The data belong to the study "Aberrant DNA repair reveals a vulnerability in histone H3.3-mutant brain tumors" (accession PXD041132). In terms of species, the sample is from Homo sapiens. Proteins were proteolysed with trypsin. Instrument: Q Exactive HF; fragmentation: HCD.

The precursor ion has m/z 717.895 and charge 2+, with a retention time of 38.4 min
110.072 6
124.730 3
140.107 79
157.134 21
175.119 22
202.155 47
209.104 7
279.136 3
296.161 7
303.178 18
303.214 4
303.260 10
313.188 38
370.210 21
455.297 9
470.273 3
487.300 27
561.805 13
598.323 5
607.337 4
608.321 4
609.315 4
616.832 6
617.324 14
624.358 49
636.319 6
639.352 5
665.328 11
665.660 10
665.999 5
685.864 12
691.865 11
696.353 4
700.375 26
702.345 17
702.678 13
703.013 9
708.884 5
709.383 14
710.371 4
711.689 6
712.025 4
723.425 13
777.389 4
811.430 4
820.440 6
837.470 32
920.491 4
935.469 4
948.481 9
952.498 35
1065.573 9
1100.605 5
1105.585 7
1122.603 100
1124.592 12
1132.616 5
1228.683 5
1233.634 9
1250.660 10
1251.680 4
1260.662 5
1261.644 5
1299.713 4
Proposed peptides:
- K[+56.0262]QGLDNVHK[+56.0262]QR 85%
- [+56.0262]-KQGLDNVHK[+56.0262]QR 5%
Too few site-determining ions to place the modification firmly.
Modifications: propionylation on K1 and propionylation on K9
Matched intensity: 58%
Bond coverage: 10 of 10
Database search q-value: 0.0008
Protein: Kinesin light chain 1 (KLC1, Q07866)
Neutral mass: 1433.775 Da
Stretches of unproven order: none
Peak annotations (first sequence):
y9 1122.603
y4 624.358
b2 313.188
y7 952.498
y6 837.470
y3 487.300
y1 175.119
a1 157.134
b3 370.210
y2 303.178
prec-NH3++ 709.383
y10-NH3++ 617.324
y9++ 561.805
y5 723.425
y10 1250.660
y10-NH3 1233.634
y8 1065.573
b2-NH3 296.161
y9-NH3 1105.585
immonium H 110.072
y6-NH3 820.440
y10-H2O++ 616.832
prec-H2O++ 708.884
b10 1260.662
b5 598.323
b9 1132.616
y4-NH3 607.337
y7-NH3 935.469
b7 811.430
y3-NH3 470.273